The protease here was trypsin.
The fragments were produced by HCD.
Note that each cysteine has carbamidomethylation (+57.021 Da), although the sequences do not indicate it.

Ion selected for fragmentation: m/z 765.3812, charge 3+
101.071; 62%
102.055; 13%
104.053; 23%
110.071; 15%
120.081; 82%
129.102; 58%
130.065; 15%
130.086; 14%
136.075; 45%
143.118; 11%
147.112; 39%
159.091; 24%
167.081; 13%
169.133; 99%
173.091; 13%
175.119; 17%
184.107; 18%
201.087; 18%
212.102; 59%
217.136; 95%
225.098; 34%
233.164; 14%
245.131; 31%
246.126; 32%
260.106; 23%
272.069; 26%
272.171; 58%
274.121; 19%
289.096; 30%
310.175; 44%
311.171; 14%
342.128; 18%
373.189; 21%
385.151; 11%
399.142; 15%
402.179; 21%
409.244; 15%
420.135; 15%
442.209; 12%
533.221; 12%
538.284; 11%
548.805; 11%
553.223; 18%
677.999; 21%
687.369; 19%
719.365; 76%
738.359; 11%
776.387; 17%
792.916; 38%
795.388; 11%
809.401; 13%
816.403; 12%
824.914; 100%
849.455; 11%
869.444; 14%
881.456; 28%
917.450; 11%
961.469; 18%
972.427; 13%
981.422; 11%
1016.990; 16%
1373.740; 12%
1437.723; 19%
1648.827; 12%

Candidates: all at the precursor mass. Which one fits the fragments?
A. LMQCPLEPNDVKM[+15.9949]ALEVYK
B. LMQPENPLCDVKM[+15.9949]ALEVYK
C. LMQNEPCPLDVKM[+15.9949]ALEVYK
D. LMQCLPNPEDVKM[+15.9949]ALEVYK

The answer is D.

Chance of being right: 99%
Peak annotations: 824.91 y14^2+; 217.14 a2; 719.37 y12^2+; 101.07 Imm-Q; 129.10 y1-H2O; 136.08 Imm-Y; 310.18 y2; 147.11 y1; 792.92 y14-CH4SO^2+; 245.13 b2; 881.46 y15^2+; 104.05 Imm-M; 373.19 b3; 402.18 int. QCL; 687.37 y12-CH4SO^2+; 1437.72 y12; 961.47 y16^2+; 342.13 int. PED; 553.22 int. PNPED; 776.39 y13^2+; 1016.99 y17-NH3^2+; 409.24 y3; 420.14 int. MQC; 130.09 y1-NH3; 869.44 y7; 102.06 Imm-E; 1648.83 y14; 533.22 b4; 816.40 y14-NH3^2+; 849.46 y15-CH4SO^2+; 548.81 y9^2+; 538.28 y4